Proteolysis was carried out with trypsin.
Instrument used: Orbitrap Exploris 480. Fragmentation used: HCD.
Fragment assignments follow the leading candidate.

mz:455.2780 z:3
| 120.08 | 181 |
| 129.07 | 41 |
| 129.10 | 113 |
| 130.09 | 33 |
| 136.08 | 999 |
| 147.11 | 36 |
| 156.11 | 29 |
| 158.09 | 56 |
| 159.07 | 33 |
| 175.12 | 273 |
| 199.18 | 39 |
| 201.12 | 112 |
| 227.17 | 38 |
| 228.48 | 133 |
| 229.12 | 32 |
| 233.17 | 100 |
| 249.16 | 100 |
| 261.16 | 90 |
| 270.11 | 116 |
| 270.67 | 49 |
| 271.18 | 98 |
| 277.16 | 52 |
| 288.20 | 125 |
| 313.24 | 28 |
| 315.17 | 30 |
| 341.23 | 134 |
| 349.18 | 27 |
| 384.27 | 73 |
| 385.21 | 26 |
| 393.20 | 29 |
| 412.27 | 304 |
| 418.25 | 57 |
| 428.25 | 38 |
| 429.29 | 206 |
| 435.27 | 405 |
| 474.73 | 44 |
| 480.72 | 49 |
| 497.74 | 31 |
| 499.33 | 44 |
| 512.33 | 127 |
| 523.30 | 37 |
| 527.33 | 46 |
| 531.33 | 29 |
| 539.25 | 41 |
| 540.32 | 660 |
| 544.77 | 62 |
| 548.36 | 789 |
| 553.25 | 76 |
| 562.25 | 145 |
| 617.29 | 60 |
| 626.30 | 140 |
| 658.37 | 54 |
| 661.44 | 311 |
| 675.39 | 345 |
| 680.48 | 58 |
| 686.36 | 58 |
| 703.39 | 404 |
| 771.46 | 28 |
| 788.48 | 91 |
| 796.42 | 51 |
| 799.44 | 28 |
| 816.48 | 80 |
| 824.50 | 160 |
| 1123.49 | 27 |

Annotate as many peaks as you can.
120.08,immonium F
136.08,immonium Y
158.09,y1-NH3
175.12,y1
199.18,int LL-CO
227.17,int LL
233.17,int LF-CO
249.16,int YL-CO
261.16,int LF
270.67,b5^2
271.18,y2-NH3
277.16,int YL
288.20,y2
313.24,a3
341.23,b3
384.27,a4
412.27,b4
418.25,y3-NH3
435.27,y3
512.33,a5
523.30,b5-NH3
531.33,y4-NH3
540.32,b5
548.36,y4
661.44,y5
675.39,a6
686.36,b6-NH3
703.39,b6
788.48,a7
799.44,b7-NH3
816.48,b7
824.50,y6

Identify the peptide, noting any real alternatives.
{"RALAQYLLFLR": "99%"}

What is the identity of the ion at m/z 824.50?
The peak at m/z 824.50 is y6: the last 6 residues (YLLFLR), charge 1+.

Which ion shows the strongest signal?
m/z 136.08: immonium Y, the immonium ion of tyrosine.

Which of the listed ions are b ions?
b3, b4, b5, b6 and b7.